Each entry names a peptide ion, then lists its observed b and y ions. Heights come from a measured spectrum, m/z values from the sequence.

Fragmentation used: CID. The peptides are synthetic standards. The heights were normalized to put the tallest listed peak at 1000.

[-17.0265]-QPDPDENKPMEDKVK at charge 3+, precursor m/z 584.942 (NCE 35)
209.092: 140 b2
245.155: 20 y4^2
246.181: 20 y2
324.119: 100 b3
374.276: 40 y3
375.197: 20 y6^2
423.723: 260 y7^2
454.193: 30 b8^2
487.771: 110 y8^2
489.303: 50 y4
502.720: 30 b9^2
536.199: 160 b5
544.792: 220 y9^2
568.240: 50 b10^2
609.313: 160 y10^2
618.346: 90 y5
665.241: 70 b6
666.827: 150 y11^2
715.353: 1000 y12^2
749.386: 70 y6
772.867: 150 y13^2
779.284: 40 b7
803.856: 60 b14^2
846.439: 140 y7
907.379: 40 b8

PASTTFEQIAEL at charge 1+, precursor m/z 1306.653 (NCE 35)
458.225: 20 b5
573.324: 20 y5
605.293: 50 b6
702.367: 40 y6
734.336: 140 b7
849.435: 10 y7
862.394: 350 b8
975.478: 780 b9
1046.515: 440 b10
1138.563: 20 y10
1175.558: 1000 b11

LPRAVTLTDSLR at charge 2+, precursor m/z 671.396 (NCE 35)
288.203: 20 y2
367.245: 60 b3
375.235: 720 y3
376.245: 150 b7^2
426.769: 10 b8^2
438.282: 20 b4
484.282: 20 b9^2
490.262: 40 y4
527.798: 20 b10^2
537.351: 40 b5
566.328: 180 y10^2
584.340: 20 b11^2
591.310: 40 y5
614.854: 60 y11^2
638.398: 30 b6
704.394: 40 y6
751.482: 50 b7
805.441: 110 y7
852.530: 40 b8
904.510: 90 y8
967.557: 1000 b9
975.547: 260 y9
1054.589: 70 b10
1167.673: 130 b11